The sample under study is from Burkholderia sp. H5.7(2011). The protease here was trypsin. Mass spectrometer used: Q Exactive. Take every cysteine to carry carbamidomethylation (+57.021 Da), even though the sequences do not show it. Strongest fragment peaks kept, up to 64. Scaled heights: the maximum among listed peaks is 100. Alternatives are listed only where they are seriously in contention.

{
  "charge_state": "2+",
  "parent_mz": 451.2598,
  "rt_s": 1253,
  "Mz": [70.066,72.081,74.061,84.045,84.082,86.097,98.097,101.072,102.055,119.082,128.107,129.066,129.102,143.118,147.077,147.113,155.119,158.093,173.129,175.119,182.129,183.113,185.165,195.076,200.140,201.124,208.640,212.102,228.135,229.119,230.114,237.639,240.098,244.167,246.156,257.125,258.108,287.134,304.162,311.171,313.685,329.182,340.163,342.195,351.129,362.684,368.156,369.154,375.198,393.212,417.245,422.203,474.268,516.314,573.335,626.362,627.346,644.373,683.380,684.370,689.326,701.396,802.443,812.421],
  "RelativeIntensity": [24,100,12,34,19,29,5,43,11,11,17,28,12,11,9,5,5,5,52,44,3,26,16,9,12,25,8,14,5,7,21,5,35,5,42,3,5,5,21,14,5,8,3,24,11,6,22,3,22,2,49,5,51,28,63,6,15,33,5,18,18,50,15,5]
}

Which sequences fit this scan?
{"VTQVVEAR": 0.99}

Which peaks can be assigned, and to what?
72.081 → immonium V
74.061 → immonium T
84.045 → immonium E-H2O
101.072 → immonium Q
102.055 → immonium E
158.093 → y1-NH3
173.129 → a2
175.119 → y1
183.113 → b2-H2O
200.140 → int QV-CO
201.124 → b2
212.102 → int TQ-H2O
228.135 → int QV
229.119 → int VE
230.114 → int TQ
237.639 → y4^2
246.156 → y2
311.171 → b3-H2O
329.182 → b3
342.195 → y6-H2O^2
375.198 → y3
393.212 → y7-NH3^2
474.268 → y4
573.335 → y5
683.380 → y6-H2O
684.370 → y6-NH3
701.396 → y6
802.443 → y7

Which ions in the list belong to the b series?
b2 and b3.